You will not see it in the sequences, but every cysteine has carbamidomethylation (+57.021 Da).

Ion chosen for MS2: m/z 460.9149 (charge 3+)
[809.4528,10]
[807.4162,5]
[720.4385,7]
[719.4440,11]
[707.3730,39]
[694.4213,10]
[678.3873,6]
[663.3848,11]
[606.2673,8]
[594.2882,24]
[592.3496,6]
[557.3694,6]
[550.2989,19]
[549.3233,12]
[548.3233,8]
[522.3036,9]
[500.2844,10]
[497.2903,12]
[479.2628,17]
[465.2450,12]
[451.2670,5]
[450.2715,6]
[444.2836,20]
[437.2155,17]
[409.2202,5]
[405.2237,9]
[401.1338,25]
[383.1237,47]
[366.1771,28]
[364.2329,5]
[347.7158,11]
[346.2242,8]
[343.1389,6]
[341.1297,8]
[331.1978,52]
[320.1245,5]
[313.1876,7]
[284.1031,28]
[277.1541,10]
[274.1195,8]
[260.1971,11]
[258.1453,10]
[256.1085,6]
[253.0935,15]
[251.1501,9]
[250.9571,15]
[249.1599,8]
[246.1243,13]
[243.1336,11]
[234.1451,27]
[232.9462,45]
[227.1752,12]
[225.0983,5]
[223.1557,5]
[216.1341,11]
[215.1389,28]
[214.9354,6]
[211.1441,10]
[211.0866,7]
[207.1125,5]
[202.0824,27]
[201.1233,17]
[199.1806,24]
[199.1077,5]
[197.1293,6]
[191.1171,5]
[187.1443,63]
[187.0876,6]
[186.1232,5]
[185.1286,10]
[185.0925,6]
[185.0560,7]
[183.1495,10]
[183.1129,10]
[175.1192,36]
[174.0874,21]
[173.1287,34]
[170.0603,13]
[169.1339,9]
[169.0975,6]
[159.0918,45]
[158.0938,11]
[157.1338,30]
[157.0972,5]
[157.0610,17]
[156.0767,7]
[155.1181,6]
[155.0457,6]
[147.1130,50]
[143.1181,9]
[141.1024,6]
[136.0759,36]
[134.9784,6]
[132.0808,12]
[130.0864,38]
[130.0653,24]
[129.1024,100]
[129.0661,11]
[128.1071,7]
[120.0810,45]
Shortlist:
- NSWAIDHILPSK	0.99
Monoisotopic mass: 1379.7197 Da
Error: +2.3 ppm
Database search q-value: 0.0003
From protein: HNH nuclease domain-containing protein (TDE_0228, Q73R63)
Protein positions: 207-218
Taxon: Treponema denticola
Observed mass: 1379.723 Da
Fragment matches:
129.1024	y1-H2O
130.0864	y1-NH3
147.1130	y1
157.0972	y3-H2O²⁺
159.0918	imm W
174.0874	a2
185.0560	b2-NH3
202.0824	b2
216.1341	y2-H2O
234.1451	y2
313.1876	y3-H2O
331.1978	y3
347.7158	y6²⁺
364.2329	HIL internal
366.1771	IDH internal
437.2155	AIDH internal
444.2836	y4
479.2628	IDHI internal
497.2903	y9²⁺
557.3694	y5
694.4213	y6
809.4528	y7

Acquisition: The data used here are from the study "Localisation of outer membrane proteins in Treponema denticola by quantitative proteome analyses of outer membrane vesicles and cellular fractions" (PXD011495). Sample from Treponema denticola ATCC 35405. Label-free proteomics of Treponema denticola outer membrane vesicles and cellular fractions to localise outer membrane proteins and lipoproteins. Whole cell samples are compared with other fractions across replicates. Sample conditions: strain: ATCC 35405. Digestion enzyme: trypsin. Instrument and fragmentation method: Q Exactive, HCD.